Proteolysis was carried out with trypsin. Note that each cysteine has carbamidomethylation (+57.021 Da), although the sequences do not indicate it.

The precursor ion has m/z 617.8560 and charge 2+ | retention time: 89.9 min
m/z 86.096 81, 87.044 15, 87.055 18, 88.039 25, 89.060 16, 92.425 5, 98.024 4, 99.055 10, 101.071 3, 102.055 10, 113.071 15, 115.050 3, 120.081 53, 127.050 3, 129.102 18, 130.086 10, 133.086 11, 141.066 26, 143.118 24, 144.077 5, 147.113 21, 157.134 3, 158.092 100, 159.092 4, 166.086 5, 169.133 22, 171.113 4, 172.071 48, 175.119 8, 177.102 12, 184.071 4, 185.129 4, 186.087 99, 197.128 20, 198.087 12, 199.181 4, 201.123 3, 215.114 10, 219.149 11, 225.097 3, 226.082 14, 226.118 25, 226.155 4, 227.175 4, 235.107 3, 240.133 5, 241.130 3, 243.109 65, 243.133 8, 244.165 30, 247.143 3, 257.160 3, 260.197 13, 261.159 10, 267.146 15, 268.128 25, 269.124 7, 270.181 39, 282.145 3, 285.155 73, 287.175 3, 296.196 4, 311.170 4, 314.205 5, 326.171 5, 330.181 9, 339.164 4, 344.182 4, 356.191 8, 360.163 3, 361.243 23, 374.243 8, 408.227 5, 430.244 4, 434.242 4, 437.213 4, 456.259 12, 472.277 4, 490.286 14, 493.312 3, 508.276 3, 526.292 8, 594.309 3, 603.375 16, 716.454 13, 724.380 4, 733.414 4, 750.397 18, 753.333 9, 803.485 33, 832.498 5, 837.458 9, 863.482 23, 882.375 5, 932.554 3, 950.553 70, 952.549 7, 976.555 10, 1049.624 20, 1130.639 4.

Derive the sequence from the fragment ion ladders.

Precursor: m/z 617.8560; charge: 2+; neutral mass: 1233.697 Da.

y ladder from the C-terminus, baseline water + proton = 19.018:
y1 147.113: +128.095 = K
y2 260.197: +113.084 = L/I
y3 361.243: +101.046 = T
y4 490.286: +129.043 = E
y5 603.375: +113.089 = L/I
y6 716.454: +113.079 = L/I
y7 803.485: +87.031 = S
y8 950.553: +147.068 = F
y9 1049.624: +99.071 = V
The last y ion falls 185.08 short of MH+, which corresponds to perhaps A + N, or G + Q (order unknown)

b ions, from the N-terminus, starting at a proton (1.007):
b2 186.087: +185.080 = perhaps A + N, or G + Q (order unknown)
b3 285.155: +99.068 = V

These singly charged ions give only part of the sequence: {185.080}VFSLLETLK. Each L may be isoleucine.

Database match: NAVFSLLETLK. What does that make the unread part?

NA accounts for the 185.080 gap (calc. 185.080).
The peptide's calculated mass is 1233.697 Da.

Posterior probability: 99%
Peak assignments: 86.096 is imm(L/I), 87.055 is a1, 102.055 is imm(E), 120.081 is imm(F), 129.102 is y1-18, 130.086 is y1-17, 143.118 is int AV-28, 147.113 is y1, 158.092 is a2, 171.113 is int AV, 186.087 is b2, 199.181 is int LL-28, 201.123 is int SL, 219.149 is int VF-28, 227.175 is int LL, 235.107 is int FS, 243.133 is int LE, 247.143 is int VF, 257.160 is a3, 260.197 is y2, 267.146 is b3-18, 268.128 is b3-17, 285.155 is b3, 296.196 is int SLL-18, 314.205 is int SLL, 326.171 is int LET-18, 344.182 is int LET, 361.243 is y3, 472.277 is y4-18, 490.286 is y4, 603.375 is y5, 716.454 is y6, 803.485 is y7, 950.553 is y8, 1049.624 is y9